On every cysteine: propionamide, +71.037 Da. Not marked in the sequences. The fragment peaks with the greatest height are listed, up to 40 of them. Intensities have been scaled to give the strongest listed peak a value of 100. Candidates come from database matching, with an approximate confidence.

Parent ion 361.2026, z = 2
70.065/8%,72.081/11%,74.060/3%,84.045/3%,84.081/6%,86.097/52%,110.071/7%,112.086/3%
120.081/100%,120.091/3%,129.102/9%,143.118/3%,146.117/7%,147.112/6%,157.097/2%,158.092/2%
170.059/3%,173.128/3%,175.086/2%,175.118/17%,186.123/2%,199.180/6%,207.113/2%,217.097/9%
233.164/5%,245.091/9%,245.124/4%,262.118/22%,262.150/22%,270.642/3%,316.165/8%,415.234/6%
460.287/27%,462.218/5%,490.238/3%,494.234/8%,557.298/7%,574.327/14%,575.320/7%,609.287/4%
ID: FGGVSVR
Estimated probability: 0.80
Next best: none of these (0.20)
Neutral mass: 720.391 Da
Ion assignments: immonium F = 120.081, y4 = 460.287, b3 = 262.118, y1 = 175.118, y6 = 574.327, immonium V = 72.081, int GV-CO = 129.102, y6-NH3 = 557.298, immonium R-NH3 = 112.086, int GV = 157.097, y1-NH3 = 158.092

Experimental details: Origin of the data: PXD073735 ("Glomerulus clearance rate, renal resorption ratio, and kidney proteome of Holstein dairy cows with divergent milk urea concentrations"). Taxonomy: Bos taurus. The digesting enzyme was trypsin. MS used: Q Exactive HF.